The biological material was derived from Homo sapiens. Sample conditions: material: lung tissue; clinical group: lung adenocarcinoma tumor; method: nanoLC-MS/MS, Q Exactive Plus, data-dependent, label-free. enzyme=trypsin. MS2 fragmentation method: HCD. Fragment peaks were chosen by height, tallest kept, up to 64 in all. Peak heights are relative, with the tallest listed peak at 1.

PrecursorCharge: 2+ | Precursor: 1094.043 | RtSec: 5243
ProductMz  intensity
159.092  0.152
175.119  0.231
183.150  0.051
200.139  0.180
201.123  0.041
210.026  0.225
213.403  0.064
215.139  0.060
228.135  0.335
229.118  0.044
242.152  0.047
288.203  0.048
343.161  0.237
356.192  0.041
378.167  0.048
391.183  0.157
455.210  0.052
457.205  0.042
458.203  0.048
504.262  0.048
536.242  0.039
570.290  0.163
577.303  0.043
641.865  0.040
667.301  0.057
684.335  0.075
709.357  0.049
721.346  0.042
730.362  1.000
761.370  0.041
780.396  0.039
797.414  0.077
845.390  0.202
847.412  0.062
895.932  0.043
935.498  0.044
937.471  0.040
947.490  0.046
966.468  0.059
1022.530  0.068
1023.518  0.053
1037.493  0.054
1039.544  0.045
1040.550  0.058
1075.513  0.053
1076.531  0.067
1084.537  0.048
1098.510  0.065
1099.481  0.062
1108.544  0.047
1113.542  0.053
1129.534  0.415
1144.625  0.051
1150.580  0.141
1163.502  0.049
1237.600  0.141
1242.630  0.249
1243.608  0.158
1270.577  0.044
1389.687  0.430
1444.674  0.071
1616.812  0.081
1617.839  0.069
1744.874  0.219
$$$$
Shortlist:
1. NLDVGANIFIGNLDPEIDEK selected as M+1, 90%
Modified residues: none
Formula: C96H152N24O34
Monoisotopic mass: 2185.0903 Da
Share of listed intensity explained: 60%
Cleavages seen: 12 of 19
Protein: Splicing factor 3B subunit 4 (SF3B4, Q15427)
Position in protein: 95-114
Observed mass: 2186.071 Da (M+1 peak)
Order taken from the database: N1-L2, G5-A6, G11-L13, P15-E16, D18-K20
Fragment assignments:
ion	m/z
y6	730.362
y12	1389.687
y10	1129.534
b2	228.135
y11	1242.630
b3	343.161
y16	1744.874
y7	845.390
a2	200.139
b6	570.290
y3	391.183
y14	1616.812
b8	797.414
b7	684.335
b10-NH3	1040.550
b7-NH3	667.301
y4	504.262
p-H2O^2+	1084.537
b10-H2O	1039.544
internal LD	229.118
internal LD-CO	201.123
internal GANI	356.192
b8-NH3	780.396